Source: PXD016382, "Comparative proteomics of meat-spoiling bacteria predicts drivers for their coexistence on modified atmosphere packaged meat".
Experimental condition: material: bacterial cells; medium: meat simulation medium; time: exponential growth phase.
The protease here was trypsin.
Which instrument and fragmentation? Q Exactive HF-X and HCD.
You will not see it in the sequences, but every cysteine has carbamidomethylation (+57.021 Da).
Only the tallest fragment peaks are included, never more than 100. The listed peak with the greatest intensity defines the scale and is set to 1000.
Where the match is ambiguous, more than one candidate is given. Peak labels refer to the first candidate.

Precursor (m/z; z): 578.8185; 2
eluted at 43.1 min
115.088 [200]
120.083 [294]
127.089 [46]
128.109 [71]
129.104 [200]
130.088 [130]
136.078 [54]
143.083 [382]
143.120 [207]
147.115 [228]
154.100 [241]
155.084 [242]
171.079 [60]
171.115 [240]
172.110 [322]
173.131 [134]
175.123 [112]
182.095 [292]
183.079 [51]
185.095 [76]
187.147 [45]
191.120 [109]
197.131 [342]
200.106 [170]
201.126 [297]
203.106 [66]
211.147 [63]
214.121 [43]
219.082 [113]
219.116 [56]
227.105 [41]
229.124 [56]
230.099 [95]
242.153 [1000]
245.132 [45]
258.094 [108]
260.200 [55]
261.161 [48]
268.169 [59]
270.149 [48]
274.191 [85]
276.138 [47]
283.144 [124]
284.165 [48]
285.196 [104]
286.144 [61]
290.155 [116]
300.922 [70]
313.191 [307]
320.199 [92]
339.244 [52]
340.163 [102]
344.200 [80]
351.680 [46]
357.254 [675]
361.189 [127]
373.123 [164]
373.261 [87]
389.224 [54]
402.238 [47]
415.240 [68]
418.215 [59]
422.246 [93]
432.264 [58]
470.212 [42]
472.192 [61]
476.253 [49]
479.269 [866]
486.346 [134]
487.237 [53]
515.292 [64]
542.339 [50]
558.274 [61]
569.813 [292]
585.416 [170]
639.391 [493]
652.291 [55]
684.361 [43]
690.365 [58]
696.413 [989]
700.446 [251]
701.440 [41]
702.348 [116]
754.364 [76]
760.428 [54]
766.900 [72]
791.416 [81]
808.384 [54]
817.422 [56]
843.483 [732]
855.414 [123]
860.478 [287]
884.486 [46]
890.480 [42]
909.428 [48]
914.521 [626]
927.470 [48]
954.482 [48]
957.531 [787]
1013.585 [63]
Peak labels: 175.123 y1 +R | 274.191 y2 +V | 373.261 y3 +V | 486.346 y4 +L | 585.416 y5 +V | 700.446 y6 +D | 860.478 y7 +C | 957.531 y8 +P | 479.269 y8²⁺ | 200.106 b2 +QA | 182.095 b2-H2O | 183.079 b2-NH3 | 172.110 a2 | 569.813 precursor-H2O²⁺ | 373.123 int PCD | 472.192 int PCDV
Proposed peptide: QAPCDVLVVR [confident, 99%]
PTMs: only the fixed ones
Calculated mass: 1155.6070 Da
Mass error: +13.3 ppm
Explained intensity: 25%
Bonds covered: 8 of 9
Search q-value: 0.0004
Precursor neutral mass: 1155.622 Da
Residues the ladder does not order: Q1-A2
Probable co-eluting peptide: AAVAFGPGQPLK, charge 2, m/z 578.34; its peaks: 143.083 b2 | 147.115 y1 | 242.153 b3 | 260.200 y2 | 313.191 b4 | 357.254 y3 | 542.339 y5 | 639.391 y6 | 696.413 y7 | 843.483 y8 | 914.521 y9 | 1013.585 y10